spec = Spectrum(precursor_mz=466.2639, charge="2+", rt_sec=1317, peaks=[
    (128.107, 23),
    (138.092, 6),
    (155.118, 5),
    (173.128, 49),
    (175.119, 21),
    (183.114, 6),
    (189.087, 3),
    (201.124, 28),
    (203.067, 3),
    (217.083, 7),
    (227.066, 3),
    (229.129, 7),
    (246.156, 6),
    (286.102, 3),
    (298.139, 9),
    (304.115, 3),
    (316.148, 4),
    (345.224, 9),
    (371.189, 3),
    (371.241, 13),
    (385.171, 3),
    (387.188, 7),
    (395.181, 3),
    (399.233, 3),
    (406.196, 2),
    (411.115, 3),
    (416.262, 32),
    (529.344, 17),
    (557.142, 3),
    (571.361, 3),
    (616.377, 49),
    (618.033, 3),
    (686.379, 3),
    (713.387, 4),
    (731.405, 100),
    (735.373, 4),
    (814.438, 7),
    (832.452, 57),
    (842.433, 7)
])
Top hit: VTDSLAVAR - 99%
PTMs: none; Formula: C39H70N12O14; Error: -0.2 ppm; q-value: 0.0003; From protein: DNA polymerase III subunit epsilon (dnaQ, P03007); Order not shown by the fragments: none
Peak assignments: [(175.119, "y1"), (246.156, "y2"), (345.224, "y3"), (416.262, "y4"), (529.344, "y5"), (616.377, "y6"), (731.405, "y7"), (832.452, "y8"), (201.124, "b2"), (316.148, "b3"), (229.129, "y2-NH3"), (399.233, "y4-NH3"), (713.387, "y7-H2O"), (814.438, "y8-H2O"), (183.114, "b2-H2O"), (298.139, "b3-H2O"), (385.171, "b4-H2O"), (173.128, "a2"), (189.087, "internal-TD-CO"), (203.067, "internal-DS"), (217.083, "internal-TD"), (286.102, "internal-TDS-H2O"), (304.115, "internal-TDS"), (387.188, "internal-DSLA")]

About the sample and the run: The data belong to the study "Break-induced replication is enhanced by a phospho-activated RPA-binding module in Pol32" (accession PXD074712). Organisms in this study: Escherichia coli and Saccharomyces cerevisiae. The sample: material: recombinant Trx-Pol32 RBM (aa 248-264) fusion protein expressed in E. coli; treatment: in vitro kinase reaction with TAP-tagged Cdc7. Proteins were subjected to digestion with trypsin. The measurements used Orbitrap Exploris 480 as the mass spectrometer and HCD for fragmentation.